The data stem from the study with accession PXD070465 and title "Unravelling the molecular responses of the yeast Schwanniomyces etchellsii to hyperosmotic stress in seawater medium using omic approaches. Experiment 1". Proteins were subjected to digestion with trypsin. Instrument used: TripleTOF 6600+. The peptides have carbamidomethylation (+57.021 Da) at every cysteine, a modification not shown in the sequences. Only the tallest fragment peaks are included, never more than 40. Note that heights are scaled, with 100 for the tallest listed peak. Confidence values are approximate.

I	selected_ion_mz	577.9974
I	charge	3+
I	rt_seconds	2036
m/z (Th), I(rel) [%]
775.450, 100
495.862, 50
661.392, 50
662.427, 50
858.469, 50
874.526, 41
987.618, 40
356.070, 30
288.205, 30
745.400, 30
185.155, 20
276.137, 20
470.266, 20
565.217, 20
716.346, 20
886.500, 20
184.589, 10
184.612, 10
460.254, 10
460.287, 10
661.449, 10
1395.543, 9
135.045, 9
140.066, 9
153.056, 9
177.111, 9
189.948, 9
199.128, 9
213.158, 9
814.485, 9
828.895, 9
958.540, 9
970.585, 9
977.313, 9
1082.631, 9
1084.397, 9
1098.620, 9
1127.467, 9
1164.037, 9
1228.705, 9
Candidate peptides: {"VLAGEFQIVNPYLLR": "99%"}
Modifications: none
Formula: C82H130N20O21
Monoisotopic mass: 1730.9719 Da
Mass error: -0.9 ppm
Matched intensity: 51%
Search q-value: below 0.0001
Measured neutral mass: 1730.970 Da
Peaks accounted for: 213.16 -> b2, 276.14 -> FQ internal, 288.21 -> y2, 470.27 -> b5, 661.39 -> y5, 745.40 -> b7, 775.45 -> y6, 858.47 -> b8, 874.53 -> y7, 970.59 -> y8-NH3, 987.62 -> y8, 1098.62 -> y9-NH3